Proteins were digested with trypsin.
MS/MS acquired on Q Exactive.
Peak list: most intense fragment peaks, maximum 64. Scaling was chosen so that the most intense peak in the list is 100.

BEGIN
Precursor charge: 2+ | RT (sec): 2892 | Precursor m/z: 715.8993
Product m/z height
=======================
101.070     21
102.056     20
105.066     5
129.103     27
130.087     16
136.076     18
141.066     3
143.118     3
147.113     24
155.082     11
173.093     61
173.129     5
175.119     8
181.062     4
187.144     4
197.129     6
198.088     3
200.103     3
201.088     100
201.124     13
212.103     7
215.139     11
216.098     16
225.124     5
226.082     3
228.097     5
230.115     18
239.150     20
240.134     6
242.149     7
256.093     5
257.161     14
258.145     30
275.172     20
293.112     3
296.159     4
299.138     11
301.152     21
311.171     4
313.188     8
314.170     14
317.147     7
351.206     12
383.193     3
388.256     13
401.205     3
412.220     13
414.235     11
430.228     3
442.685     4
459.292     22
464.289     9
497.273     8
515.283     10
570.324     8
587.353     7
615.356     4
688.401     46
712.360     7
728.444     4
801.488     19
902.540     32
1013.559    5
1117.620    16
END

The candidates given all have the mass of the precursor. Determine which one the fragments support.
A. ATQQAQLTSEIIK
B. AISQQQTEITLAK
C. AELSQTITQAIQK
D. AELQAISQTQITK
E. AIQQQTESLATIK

Candidate C. Matching the b and y ions to the spectrum gives 3 for A, 1 for B, 12 for C, 4 for D and 2 for E.

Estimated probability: 0.99
Identified fragments:
ion	m/z
b2	201.088
a2	173.093
y6	688.401
y8	902.540
y2-NH3	258.145
y1-H2O	129.103
y1	147.113
y4	459.292
Imm-Q	101.070
internal TQA	301.152
y2	275.172
Imm-E	102.056
y7	801.488
internal QT	230.115
y1-NH3	130.087
internal SQ	216.098
y10	1117.620
y2-H2O	257.161
b3	314.170
y3	388.256
internal LS	201.124
internal SQT-H2O	299.138
internal ITQA	414.235
internal TI	215.139
y5-NH3	570.324
internal QAI	313.188
internal SQT	317.147
y5	587.353
internal QT-H2O	212.103
internal IQ	242.149
internal TI-H2O	197.129
internal LS-CO	173.129
y9-NH3	1013.559
internal TI-CO	187.144
b3-H2O	296.159
internal LSQT	430.228
b4	401.205
internal QA	200.103
b4-H2O	383.193
internal SQ-H2O	198.088